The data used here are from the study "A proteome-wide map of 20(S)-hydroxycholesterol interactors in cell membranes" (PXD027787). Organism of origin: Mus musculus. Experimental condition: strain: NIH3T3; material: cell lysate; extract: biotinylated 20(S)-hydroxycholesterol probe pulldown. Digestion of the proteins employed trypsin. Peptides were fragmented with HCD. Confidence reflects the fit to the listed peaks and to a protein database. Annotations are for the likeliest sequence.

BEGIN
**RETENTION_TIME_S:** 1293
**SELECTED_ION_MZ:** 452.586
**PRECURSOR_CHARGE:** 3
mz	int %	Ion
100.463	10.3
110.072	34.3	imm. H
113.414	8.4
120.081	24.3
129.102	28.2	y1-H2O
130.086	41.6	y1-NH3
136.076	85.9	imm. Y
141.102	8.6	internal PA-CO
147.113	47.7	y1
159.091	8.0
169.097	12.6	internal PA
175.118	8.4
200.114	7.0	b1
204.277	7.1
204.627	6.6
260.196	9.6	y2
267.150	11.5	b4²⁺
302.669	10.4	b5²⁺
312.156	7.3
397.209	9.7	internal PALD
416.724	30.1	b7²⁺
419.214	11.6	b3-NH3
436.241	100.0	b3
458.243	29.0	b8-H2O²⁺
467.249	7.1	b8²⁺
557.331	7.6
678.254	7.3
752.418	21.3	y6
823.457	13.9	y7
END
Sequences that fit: {"[Carbamyl]-RVHPALDTYIK": 0.85}
PTMs: carbamylation on the N-terminus; Molecular formula: C61H98N18O17; Intensity explained: 85%; Cleavages seen: 8 of 10; Taxon: Mus musculus; Order taken from the database: V2-H3, L6-D7